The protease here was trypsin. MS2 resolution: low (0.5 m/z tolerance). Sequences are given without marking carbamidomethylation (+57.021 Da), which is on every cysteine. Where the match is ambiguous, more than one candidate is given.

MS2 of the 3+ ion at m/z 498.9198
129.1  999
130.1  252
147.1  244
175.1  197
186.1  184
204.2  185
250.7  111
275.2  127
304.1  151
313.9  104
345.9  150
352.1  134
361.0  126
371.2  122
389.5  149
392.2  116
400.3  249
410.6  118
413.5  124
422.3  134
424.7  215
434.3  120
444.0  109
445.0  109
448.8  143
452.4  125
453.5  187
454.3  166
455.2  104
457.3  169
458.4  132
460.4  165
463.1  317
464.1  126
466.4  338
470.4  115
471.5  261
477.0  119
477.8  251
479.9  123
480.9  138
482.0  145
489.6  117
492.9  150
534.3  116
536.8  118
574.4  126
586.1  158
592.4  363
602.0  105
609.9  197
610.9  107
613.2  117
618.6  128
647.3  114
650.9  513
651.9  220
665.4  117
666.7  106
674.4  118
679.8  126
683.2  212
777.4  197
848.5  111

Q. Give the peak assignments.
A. {"y1": 147.1, "y2": 204.2, "y3": 275.2, "y5": 463.1, "y6": 592.4, "y7++": 361.0, "y8": 777.4, "y8++": 389.5, "y9": 848.5, "y9++": 424.7, "y12++": 609.9, "y13++": 674.4, "b4": 534.3, "b5": 647.3, "b8++": 452.4, "y1-H2O": 129.1, "y2-H2O": 186.1, "y5 13C": 464.1}

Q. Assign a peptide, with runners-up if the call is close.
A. M[+15.9949]EKELAGKESTAGK
Estimated confidence: 0.99
Not ruled out: nothing close

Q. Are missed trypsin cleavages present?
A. 2, on the C-terminal side of K3 and K8.